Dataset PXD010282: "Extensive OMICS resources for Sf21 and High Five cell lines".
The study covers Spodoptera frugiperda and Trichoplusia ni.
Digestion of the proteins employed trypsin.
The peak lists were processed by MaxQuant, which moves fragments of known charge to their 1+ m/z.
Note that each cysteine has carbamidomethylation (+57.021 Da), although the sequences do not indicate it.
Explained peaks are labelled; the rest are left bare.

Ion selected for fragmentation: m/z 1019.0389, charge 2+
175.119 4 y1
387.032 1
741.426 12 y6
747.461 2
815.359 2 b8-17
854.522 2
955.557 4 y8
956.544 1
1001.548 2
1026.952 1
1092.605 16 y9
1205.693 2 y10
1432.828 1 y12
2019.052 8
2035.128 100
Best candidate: QSSNTSNLIHTIPNIIER
ID confidence: 90%
PTMs: none
Chemical formula: C86H145N27O30
Calculated mass: 2036.0651 Da
Precursor error: -0.9 ppm
Share of listed intensity explained: 26%
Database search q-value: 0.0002
Order not fixed by the main ion series: Q1-S6, N7-L8, T11-I12, P13-E17